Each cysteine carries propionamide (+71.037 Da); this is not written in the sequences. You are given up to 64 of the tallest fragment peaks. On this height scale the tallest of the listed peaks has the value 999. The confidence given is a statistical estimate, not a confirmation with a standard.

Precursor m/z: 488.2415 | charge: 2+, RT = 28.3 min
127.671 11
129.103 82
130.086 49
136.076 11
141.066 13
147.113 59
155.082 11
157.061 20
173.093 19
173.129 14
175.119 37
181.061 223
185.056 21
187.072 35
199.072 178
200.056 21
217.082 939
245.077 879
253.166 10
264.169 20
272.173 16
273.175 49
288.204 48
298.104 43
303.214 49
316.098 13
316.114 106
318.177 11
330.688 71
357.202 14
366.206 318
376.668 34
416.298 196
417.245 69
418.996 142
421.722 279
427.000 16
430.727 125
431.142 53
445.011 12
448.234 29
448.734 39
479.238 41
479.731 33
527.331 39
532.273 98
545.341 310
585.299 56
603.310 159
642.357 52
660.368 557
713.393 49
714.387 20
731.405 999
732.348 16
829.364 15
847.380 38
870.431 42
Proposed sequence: DEADELRK (almost certain)
Chemical formula: C39H66N12O17
Theoretical neutral mass: 974.4669 Da
Precursor mass error: +1.6 ppm
Share of listed intensity explained: 79%
Organism: Homo sapiens
Measured neutral mass: 974.468 Da
Residues the ladder does not order: none
Labelled peaks: y6+ = 731.405; a2+ = 217.082; b2+ = 245.077; y5+ = 660.368; y6++ = 366.206; y4+ = 545.341; y7-H2O++ = 421.722; y3+ = 416.298; y7++ = 430.727; b3+ = 316.114; y1-H2O+ = 129.103; y5++ = 330.688; y1+ = 147.113; b4+ = 431.142; y5-H2O+ = 642.357; y1-NH3+ = 130.086; y2+ = 303.214; y4++ = 273.175; y6-H2O+ = 713.393; b3-H2O+ = 298.104; parent-H2O++ = 479.238; y4-H2O+ = 527.331; int. AD = 187.072; parent-NH3++ = 479.731; y4-H2O++ = 264.169; b7+ = 829.364; y6-H2O++ = 357.202

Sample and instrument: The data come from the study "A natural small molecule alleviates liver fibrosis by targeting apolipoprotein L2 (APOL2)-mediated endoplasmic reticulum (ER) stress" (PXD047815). The sample was taken from Homo sapiens. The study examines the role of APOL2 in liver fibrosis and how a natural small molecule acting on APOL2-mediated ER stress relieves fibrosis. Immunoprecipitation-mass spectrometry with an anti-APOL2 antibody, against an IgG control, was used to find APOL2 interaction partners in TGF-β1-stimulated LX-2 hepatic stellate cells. Sample conditions: strain: LX-2; material: cell lysate; treatment: TGF-β1. The peptides result from digestion with trypsin. Instrument: Q Exactive; fragmentation: HCD.